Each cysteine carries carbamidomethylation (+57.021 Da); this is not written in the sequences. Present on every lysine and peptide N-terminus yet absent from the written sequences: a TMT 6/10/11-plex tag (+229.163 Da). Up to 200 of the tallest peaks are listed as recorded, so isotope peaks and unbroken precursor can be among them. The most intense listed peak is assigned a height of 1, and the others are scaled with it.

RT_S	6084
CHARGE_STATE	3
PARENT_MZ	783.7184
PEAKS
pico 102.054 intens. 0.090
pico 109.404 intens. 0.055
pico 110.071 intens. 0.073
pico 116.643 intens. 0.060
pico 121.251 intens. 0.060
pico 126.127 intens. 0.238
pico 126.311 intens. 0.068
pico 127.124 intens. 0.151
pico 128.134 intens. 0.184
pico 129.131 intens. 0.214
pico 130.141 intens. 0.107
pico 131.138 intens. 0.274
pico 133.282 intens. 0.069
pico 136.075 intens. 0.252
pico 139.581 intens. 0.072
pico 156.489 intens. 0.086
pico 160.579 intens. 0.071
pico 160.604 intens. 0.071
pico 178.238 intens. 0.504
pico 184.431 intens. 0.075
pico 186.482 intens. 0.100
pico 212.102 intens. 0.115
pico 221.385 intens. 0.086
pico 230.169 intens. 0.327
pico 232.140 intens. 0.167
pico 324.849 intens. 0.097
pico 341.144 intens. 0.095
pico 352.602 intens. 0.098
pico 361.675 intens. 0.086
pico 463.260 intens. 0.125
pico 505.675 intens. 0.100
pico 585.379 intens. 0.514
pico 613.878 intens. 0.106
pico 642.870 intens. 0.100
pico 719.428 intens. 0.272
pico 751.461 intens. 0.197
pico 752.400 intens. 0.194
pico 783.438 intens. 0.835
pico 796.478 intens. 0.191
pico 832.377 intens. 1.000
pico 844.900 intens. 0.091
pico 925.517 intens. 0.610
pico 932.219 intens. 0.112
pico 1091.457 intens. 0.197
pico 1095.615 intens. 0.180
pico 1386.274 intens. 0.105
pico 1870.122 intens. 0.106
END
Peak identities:
232.140: y2 +GR
832.377: y8
1091.457: y11 +SGD
585.379: b3 +IIE
796.478: b5 +PN
925.517: b6 +E
1095.615: b8 +VA
212.102: internal PN
341.144: internal EPN
102.054: immonium E
136.075: immonium Y
230.169: intact tag
126.127: reporter ion
127.124: reporter ion
128.134: reporter ion
129.131: reporter ion
130.141: reporter ion
131.138: reporter ion
Rank 1: IIEPNEVAYSGDPGTETDGR
Estimated confidence: highly likely
Modified residues: only the fixed ones; Theoretical neutral mass: 2348.1335 Da; Precursor error: -0.1 ppm; Matched intensity: 55%; Bonds covered: 7 of 19; Protein: X-prolyl aminopeptidase 1 (XPNPEP1, A0ABI7W044); Taxon: Felis catus; Order taken from the database: I1-E3, P4-N5, V7-A8, S10-D12, P13-D18, G19-R20

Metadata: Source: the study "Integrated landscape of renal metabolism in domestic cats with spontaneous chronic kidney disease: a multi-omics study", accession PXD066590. The biological source of the sample is Felis catus. Conditions of this sample: material: kidney cortex. Enzyme used for proteolysis: trypsin. Measured on Orbitrap Fusion Lumos.